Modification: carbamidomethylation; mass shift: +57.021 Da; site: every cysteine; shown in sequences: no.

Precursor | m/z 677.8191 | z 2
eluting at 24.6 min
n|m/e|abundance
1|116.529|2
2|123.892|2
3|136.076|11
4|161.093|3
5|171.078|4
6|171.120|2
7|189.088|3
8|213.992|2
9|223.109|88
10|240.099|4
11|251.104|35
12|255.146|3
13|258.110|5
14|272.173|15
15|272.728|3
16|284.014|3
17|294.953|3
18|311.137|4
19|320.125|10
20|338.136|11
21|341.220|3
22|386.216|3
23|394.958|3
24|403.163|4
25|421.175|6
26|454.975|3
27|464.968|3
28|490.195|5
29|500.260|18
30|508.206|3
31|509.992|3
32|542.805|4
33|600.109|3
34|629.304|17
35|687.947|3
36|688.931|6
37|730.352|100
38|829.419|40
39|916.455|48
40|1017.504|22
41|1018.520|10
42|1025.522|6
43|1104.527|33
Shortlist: {"SYSTSVTENNPR": 0.99}
Molecular formula: C55H87N17O23
Theoretical neutral mass: 1353.6161 Da
Mass error: +5.6 ppm
Matched intensity: 85%
Protein: Protocadherin gamma-A5 (PCDHGA5, Q9Y5G8)
Position in protein: 456-467
Organism: Homo sapiens
Matched peaks: 136.076 imm. Y; 161.093 internal ST-CO; 171.078 internal ST-H2O; 189.088 internal ST; 223.109 a2; 251.104 b2; 255.146 y2-NH3; 272.173 y2; 320.125 b3-H2O; 338.136 b3; 386.216 y3; 421.175 b4-H2O; 500.260 y4; 508.206 b5-H2O; 629.304 y5; 730.352 y6; 829.419 y7; 916.455 y8; 1017.504 y9; 1104.527 y10

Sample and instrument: Sample organism: Homo sapiens. For these spectra the fragmentation method was HCD.